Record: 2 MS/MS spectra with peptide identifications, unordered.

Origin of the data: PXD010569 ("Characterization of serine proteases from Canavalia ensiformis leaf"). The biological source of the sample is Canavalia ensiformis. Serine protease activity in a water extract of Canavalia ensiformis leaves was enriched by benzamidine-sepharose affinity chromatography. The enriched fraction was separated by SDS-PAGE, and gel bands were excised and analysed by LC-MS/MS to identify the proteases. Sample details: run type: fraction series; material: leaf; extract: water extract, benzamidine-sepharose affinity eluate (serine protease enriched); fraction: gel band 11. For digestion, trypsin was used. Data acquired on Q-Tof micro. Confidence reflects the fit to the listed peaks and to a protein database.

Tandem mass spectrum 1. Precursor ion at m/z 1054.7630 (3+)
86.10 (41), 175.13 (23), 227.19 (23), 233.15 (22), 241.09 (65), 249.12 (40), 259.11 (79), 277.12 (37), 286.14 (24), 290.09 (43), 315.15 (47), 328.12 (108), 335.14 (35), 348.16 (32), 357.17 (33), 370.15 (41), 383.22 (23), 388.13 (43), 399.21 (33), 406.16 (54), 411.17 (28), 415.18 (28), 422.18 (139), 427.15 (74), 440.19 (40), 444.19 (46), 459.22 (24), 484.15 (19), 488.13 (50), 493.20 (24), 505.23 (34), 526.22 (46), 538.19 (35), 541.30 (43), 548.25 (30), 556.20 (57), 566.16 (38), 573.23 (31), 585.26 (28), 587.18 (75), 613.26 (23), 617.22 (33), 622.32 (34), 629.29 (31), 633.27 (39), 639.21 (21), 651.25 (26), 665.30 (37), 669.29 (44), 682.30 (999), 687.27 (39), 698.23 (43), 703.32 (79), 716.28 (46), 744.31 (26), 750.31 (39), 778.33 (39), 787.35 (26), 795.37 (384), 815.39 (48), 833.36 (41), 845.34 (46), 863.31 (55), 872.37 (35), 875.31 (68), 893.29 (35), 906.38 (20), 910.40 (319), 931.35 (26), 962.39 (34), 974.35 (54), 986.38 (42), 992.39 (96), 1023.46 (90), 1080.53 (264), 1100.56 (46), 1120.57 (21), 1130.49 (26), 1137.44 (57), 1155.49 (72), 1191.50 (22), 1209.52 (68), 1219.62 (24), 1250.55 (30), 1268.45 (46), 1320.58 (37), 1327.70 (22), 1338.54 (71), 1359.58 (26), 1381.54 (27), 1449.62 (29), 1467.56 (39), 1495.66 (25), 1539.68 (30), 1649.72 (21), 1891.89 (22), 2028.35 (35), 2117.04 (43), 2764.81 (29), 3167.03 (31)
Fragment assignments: 335.14 y2 +C[+57.0215]R; 422.18 y3 +S; 585.26 y4 +Y; 682.30 y5 +P; 795.37 y6 +L; 910.40 y7 +D; 1023.46 y8 +L; 1080.53 y9 +G; 1209.52 y10 +E; 1338.54 y11 +E; 1250.55 y21^2+; 277.12 b2 +EF; 406.16 b3 +E; 893.29 b7; 992.39 b8 +V; 1381.54 b11 +YIL; 778.33 y6-17; 1191.50 y10-18; 1320.58 y11-18; 1449.62 y12-18; 1649.72 y14-17; 259.11 b2-18; 875.31 b7-18; 974.35 b8-18; 1137.44 b9-18; 249.12 a2; 286.14 int(GLD); 357.17 int(LDQ); 388.13 int(EEE); 415.18 int(EGLD); 703.32 int(PDDVYI); 86.10 imm(L/I)
Sequences that fit:
- EFEC[+57.0215]PDDVYILDQAEEEGLDLPYSC[+57.0215]R	99%
Protein match: Ferredoxin (VNO77_22405, A0AAN9L2Q4)

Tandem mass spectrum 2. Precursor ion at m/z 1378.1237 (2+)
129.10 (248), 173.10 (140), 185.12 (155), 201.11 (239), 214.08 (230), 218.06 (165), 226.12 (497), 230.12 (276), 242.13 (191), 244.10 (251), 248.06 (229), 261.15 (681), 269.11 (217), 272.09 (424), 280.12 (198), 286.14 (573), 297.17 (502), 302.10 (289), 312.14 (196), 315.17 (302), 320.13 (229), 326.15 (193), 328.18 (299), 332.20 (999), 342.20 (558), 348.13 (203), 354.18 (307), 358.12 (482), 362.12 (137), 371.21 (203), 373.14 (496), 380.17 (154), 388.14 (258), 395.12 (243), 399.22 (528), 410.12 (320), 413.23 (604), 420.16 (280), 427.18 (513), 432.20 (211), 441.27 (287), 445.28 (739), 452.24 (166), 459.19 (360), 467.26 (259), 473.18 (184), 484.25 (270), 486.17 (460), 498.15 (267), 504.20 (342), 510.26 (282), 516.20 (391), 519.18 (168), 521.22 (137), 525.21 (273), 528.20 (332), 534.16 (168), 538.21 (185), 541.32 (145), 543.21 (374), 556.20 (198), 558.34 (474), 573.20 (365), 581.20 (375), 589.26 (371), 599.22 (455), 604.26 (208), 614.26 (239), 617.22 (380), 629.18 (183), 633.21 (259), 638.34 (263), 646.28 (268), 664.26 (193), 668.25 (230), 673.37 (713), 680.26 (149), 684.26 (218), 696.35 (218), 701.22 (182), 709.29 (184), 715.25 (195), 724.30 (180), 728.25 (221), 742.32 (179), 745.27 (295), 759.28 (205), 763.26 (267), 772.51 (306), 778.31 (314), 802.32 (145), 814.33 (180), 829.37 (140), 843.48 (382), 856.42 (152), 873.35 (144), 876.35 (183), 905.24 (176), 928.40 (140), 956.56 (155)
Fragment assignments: 261.15 y2 +NK; 332.20 y3 +A; 445.28 y4 +L; 558.34 y5 +L; 673.37 y6 +D; 843.48 y8 +AV; 956.56 y9 +L; 173.10 b2 +TA; 420.16 b4 +SC[+57.0215]; 129.10 y1-18; 315.17 y3-17; 541.32 y5-17; 516.20 b6-18; 617.22 b7-18; 745.27 b8-18; 286.14 int(AVD); 328.18 int(VDL); 342.20 int(DLL); 373.14 int(DEQ); 399.22 int(LAVD); 413.23 int(DLLA); 441.27 int(VDLL)
Sequences that fit:
- TASC[+57.0215]GGTQC[+57.0215]VNSFGDEQLAVDLLANK	90%
Protein match: Sedoheptulose-1,7-bisphosphatase, chloroplastic (VNO77_43744, A0AAN9JVD5)